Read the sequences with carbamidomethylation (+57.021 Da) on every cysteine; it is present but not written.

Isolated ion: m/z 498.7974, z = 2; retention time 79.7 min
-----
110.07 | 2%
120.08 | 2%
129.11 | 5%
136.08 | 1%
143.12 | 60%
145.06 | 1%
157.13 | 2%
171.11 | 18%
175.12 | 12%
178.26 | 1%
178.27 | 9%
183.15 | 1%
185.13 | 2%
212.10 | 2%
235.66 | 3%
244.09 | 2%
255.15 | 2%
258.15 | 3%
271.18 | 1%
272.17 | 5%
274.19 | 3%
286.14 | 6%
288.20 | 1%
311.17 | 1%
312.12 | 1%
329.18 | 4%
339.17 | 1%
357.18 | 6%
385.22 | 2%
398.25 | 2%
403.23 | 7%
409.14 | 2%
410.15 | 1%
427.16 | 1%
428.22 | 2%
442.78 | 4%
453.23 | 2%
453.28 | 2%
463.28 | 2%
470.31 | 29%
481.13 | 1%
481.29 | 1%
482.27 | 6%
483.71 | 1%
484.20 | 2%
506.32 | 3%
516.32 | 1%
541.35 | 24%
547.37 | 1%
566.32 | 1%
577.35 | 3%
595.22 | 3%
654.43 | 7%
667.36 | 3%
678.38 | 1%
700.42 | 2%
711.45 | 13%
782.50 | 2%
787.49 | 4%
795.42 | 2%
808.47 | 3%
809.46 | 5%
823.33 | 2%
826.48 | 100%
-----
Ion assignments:
mz,ion
175.12,y_1
274.19,y_2
470.31,y_4
541.35,y_5
271.18,y_5^2
654.43,y_6
711.45,y_7
826.48,y_8
463.28,y_9^2
171.11,b_2
286.14,b_3
453.28,y_4-NH3
809.46,y_8-NH3
143.12,a_2
258.15,a_3
157.13,internal LA-CO
185.13,internal LA
357.18,internal N(deam)GLA
Suggested sequence: AVN(deam)GLAPVVR (confident, 99%)
PTMs: deamidation on N3; Elemental formula: C44H77N13O13; Calculated mass: 995.5764 Da; Precursor mass error: +3.9 ppm; Bond coverage: 8 of 9; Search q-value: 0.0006; Protein match: Proline/glycine betaine ABC transporter, ATP-binding protein (proV, Q2K5N3); Protein's organism: Rhizobium etli; Observed mass: 995.580 Da; Stretches of unproven order: P7-V8

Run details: Sample: Rhizobium etli CFN 42. Sample details: strain: CFN42; material: bacteroids from root nodules; setting: symbiosis with Phaseolus vulgaris; time: 18 days post-inoculation. Protease for the digest: trypsin. Spectra were acquired by HCD fragmentation; the instrument was LTQ.